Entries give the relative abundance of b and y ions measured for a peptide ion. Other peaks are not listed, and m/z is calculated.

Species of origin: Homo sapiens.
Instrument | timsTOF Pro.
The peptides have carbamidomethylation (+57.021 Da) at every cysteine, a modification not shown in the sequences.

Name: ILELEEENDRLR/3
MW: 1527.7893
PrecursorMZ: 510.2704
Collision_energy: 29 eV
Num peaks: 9
401.712 31 y6(2+)
444.304 26 y3
466.233 41 y7(2+)
530.755 23 y8(2+)
587.297 28 y9(2+)
621.304 16 b10(2+)
651.818 51 y10(2+)
708.360 100 y11(2+)
931.459 42 y7

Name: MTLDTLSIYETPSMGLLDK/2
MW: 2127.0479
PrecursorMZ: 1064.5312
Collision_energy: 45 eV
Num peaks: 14
461.206 94 b4
545.329 67 y5
562.254 42 b5
675.338 100 b6
676.370 48 y6
762.370 28 b7
860.455 36 y8
875.454 56 b8
961.502 51 y9
1038.518 52 b9
1090.545 38 y10
1253.608 47 y11
1366.692 28 y12
1453.724 7 y13

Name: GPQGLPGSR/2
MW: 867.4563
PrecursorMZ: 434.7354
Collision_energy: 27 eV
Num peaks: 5
340.162 15 b4
453.246 11 b5
694.352 5 b8
714.389 100 y7
811.442 7 y8

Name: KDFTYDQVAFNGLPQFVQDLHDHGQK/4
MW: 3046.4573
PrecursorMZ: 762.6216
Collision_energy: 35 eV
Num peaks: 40
275.171 4 y2
332.193 17 y3
385.671 17 b6(2+)
391.198 13 b3
449.701 20 b7(2+)
469.252 14 y4
492.245 25 b4
499.235 16 b8(2+)
534.753 12 b9(2+)
539.257 16 y9(2+)
584.279 5 y5
588.791 13 y10(2+)
608.288 5 b10(2+)
655.309 30 b5
662.326 17 y11(2+)
665.309 18 b11(2+)
693.820 38 b12(2+)
721.338 8 y6
726.355 17 y12(2+)
750.362 8 b13(2+)
770.336 29 b6
774.881 100 y13(2+)
831.423 11 y14(2+)
834.422 15 y7
859.934 21 y15(2+)
898.394 36 b7
916.956 13 y16(2+)
949.449 7 y8
990.490 17 y17(2+)
997.463 12 b8
1026.008 29 y18(2+)
1068.500 27 b9
1075.542 5 y19(2+)
1077.507 8 y9
1176.576 5 y10
1215.568 7 b10
1323.644 3 y11
1386.632 10 b12
1451.703 7 y12
1548.755 7 y13

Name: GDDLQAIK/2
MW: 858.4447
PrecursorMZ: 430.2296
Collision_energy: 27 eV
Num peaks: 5
260.197 81 y2
288.083 69 b3
459.293 61 y4
572.377 95 y5
687.404 100 y6

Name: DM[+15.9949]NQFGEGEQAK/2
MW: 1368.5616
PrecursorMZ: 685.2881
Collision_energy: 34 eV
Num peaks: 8
377.113 93 b3
505.171 87 b4
532.273 91 y5
652.240 100 b5
661.315 71 y6
718.337 85 y7
865.405 87 y8
1107.506 46 y10

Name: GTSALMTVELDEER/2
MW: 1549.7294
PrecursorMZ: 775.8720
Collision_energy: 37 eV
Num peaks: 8
548.231 66 y4
661.315 32 y5
662.318 74 b7
790.358 40 y6
889.426 61 y7
890.429 61 b9
990.474 83 y8
1121.514 100 y9

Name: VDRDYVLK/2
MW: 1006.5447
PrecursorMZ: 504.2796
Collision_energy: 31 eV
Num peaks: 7
371.204 19 b3
486.231 28 b4
649.294 100 b5
748.362 48 b6
793.457 36 y6
861.446 42 b7
908.484 41 y7

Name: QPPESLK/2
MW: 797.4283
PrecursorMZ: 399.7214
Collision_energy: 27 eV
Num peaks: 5
347.229 100 y3
476.271 98 y4
573.324 70 y5
652.330 51 b6
670.377 64 y6

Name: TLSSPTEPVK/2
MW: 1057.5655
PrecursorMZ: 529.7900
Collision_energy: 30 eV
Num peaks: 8
215.139 35 b2
302.171 17 b3
343.234 11 y3
472.277 12 y4
670.377 9 y6
757.409 8 y7
844.441 100 y8
957.525 11 y9

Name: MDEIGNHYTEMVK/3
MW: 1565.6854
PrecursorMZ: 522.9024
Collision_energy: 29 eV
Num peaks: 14
246.181 69 y2
376.117 55 b3
377.222 100 y3
506.264 73 y4
531.221 57 b9(2+)
596.295 64 y10(2+)
607.312 49 y5
660.816 43 y11(2+)
718.330 85 y12(2+)
770.375 65 y6
907.434 43 y7
1021.477 50 y8
1078.499 52 y9
1190.478 39 b10

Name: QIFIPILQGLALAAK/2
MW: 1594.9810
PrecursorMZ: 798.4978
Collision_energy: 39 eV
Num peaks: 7
389.218 70 b3
502.302 60 b4
586.392 80 y6
643.414 60 y7
884.556 96 y9
1094.693 100 y11
1207.777 57 y12